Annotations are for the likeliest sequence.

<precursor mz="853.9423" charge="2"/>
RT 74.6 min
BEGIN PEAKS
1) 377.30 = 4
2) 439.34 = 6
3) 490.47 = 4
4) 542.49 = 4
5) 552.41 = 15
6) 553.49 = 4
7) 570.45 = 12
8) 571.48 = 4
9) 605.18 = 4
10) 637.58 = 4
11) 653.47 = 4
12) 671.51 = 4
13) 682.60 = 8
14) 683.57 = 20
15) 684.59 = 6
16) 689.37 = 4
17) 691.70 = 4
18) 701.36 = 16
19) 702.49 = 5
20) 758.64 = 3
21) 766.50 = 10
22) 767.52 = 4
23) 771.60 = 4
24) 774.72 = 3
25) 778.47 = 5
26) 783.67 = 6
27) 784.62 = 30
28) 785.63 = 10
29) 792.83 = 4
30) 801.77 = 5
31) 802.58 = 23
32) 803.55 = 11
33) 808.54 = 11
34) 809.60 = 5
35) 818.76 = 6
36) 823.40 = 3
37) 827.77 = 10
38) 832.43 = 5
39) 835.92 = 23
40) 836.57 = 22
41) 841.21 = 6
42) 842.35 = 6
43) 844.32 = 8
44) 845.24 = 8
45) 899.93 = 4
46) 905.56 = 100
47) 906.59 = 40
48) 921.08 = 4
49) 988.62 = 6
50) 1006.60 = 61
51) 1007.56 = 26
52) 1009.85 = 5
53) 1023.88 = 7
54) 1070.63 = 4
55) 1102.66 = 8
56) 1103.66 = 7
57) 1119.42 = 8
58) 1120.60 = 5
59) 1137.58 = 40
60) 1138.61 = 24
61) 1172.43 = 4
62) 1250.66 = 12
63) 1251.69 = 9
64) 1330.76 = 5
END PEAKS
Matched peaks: {"377.30": "y3+", "490.47": "y4+", "808.54": "y7+", "905.56": "y8+", "1006.60": "y9+", "1137.58": "y10+", "1250.66": "y11+", "682.60": "y12++", "570.45": "b5+", "701.36": "b6+", "802.58": "b7+", "1070.63": "b10+", "1330.76": "b12+", "988.62": "y9-H2O+", "439.34": "b4-H2O+", "552.41": "b5-H2O+", "683.57": "b6-H2O+", "542.49": "a5+", "845.24": "p-H2O++", "553.49": "b5-H2O+ M+1", "571.48": "b5+ M+1", "684.59": "b6-H2O+ M+1", "702.49": "b6+ M+1", "803.55": "b7+ M+1", "809.60": "y7+ M+1", "906.59": "y8+ M+1", "1007.56": "y9+ M+1", "1138.61": "y10+ M+1", "1251.69": "y11+ M+1"}
Proposed sequence: ETILLMTPGNFLSDR [secure]
Share of listed intensity explained: 66% | Backbone bonds with an ion: 9 of 14 | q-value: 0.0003 | Measured neutral mass: 1705.870 Da

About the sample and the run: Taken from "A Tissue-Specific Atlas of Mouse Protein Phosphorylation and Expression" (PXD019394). The material is from Mus musculus. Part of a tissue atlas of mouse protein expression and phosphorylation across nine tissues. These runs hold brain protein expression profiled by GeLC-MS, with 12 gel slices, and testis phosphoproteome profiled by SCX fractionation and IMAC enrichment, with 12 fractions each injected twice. Experimental condition: run type: fraction series; material: brain; extract: whole proteome, in-gel tryptic digest; fraction: 4. The protease here was trypsin. MS instrument: LTQ Orbitrap | fragmentation: CID. Fragment masses are of low resolution, good to about 0.5 m/z.